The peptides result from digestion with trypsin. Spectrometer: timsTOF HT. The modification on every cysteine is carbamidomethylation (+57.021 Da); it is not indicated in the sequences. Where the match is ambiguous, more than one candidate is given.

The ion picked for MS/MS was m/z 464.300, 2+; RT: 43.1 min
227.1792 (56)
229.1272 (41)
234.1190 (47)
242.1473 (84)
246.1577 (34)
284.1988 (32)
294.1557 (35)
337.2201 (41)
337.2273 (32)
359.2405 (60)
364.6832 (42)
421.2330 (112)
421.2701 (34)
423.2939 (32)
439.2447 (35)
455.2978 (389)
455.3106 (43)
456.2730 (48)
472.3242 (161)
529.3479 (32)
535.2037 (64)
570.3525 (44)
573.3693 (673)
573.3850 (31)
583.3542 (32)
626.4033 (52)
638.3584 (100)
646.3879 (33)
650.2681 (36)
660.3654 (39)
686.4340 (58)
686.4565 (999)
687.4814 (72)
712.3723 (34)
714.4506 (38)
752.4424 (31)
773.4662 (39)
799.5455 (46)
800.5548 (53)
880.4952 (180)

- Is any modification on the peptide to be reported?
  No, nothing to report.

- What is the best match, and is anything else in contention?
  QIITILAR (confident)

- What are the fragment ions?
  {"y2": 246.16, "y3": 359.24, "y4": 472.32, "y5": 573.37, "y6": 686.46, "y7": 799.55, "b2": 242.15, "b4": 456.27, "y2-NH3": 229.13, "b3-H2O": 337.22, "parent-H2O^2": 455.30}